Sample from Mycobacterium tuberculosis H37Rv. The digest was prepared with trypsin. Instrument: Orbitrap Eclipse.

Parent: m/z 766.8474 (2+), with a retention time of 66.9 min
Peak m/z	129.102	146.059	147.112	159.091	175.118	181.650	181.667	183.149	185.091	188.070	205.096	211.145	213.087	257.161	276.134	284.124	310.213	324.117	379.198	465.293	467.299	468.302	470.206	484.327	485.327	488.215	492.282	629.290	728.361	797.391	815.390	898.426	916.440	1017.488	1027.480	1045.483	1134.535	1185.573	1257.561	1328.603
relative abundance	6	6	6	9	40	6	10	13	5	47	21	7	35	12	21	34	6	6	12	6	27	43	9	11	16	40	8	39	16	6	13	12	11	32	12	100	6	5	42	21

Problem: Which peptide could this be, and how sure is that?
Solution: LRDEDVSTEPDAW - 99%

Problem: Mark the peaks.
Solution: 1045.483: b9, 1257.561: b11, 488.215: y4, 629.290: b5, 213.087: int. PD, 284.124: int. PDA, 1017.488: a9, 205.096: y1, 1328.603: b12, 276.134: y2, 728.361: b6, 815.390: b7, 898.426: b8-H2O, 1027.480: b9-H2O, 916.440: b8, 159.091: imm. W, 470.206: y4-H2O, 185.091: int. PD-CO

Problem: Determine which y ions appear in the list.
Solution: y1, y2 and y4.